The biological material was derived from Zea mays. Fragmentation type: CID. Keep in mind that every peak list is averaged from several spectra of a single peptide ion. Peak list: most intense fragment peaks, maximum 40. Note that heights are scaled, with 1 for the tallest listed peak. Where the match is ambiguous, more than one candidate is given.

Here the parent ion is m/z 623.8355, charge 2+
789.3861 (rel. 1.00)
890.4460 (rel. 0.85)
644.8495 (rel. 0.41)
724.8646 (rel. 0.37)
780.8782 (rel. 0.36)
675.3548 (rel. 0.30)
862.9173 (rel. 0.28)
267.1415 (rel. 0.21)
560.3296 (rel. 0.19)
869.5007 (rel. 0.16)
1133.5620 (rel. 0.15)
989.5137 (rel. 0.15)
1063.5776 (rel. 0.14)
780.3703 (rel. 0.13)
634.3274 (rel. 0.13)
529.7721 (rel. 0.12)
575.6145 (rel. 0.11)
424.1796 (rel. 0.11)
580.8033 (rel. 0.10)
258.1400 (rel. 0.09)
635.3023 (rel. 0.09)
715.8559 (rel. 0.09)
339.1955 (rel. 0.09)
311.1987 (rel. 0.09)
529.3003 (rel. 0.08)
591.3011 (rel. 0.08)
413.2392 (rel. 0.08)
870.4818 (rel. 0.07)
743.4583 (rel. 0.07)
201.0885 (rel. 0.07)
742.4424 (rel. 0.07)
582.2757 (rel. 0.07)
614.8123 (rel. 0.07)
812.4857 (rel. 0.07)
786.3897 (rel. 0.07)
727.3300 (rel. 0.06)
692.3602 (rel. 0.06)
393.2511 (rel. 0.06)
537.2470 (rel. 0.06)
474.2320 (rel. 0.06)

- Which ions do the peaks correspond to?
  789.39 = y8; 890.45 = y9; 675.35 = y7; 560.33 = y6; 1133.56 = y12; 989.51 = y10; 529.77 = y11-H2O²⁺; 258.14 = b3; 339.20 = b4-H2O; 614.81 = prec-H2O²⁺; 786.39 = b8

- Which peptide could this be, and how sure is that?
  LGSVTNDVSGAVK
Confidence: near certain

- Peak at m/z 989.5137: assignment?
  The identity of the m/z 989.5137 peak is y10: the last 10 residues (VTNDVSGAVK), charge 1+.

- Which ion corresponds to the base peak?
  The annotation at m/z 789.3861 is y8, which stands for the last 8 residues (NDVSGAVK), charge 1+.

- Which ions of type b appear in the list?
  b3 and b8.